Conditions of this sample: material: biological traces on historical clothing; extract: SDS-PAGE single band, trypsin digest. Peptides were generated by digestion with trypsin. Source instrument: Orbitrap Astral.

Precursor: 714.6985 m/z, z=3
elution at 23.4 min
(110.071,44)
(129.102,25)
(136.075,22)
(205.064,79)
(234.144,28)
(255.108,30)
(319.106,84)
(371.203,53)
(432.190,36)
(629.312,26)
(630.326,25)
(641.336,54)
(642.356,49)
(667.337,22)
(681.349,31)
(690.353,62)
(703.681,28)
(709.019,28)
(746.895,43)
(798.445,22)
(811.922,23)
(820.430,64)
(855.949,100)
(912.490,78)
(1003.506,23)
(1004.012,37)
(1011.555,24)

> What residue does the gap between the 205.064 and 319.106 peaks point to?
The spacing comes out at 114.042. That corresponds to asparagine (N), residue mass 114.043.

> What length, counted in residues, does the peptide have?
21 residues.

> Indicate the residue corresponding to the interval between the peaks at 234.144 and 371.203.
A difference of 137.059 is observed; it matches histidine (H), residue mass 137.059.

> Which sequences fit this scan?
M[Oxidation]GNLAFLGSHSVNGVSALHSK
ID confidence: 0.99
Also possible: none

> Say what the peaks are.
m/z 855.949: y17^2
m/z 319.106: b3
m/z 205.064: b2
m/z 912.490: y9
m/z 820.430: y16^2
m/z 690.353: y14^2
m/z 371.203: y3
m/z 642.356: y6
m/z 110.071: immonium H
m/z 746.895: y15^2
m/z 432.190: b4
m/z 681.349: y14-H2O^2
m/z 255.108: b3-CH4SO
m/z 709.019: prec-NH3^3
m/z 234.144: y2
m/z 129.102: y1-H2O
m/z 1011.555: y10
m/z 811.922: y16-NH3^2
m/z 798.445: y8

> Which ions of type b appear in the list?
b2, b3 and b4.

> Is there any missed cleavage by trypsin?
Missed cleavages: none.

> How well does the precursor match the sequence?
m/z calculated: 714.6969. Resulting error: +2.3 ppm.

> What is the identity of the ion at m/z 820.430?
Assignment for m/z 820.430: y16^2, i.e. the last 16 residues (FLGSHSVNGVSALHSK), charge 2+.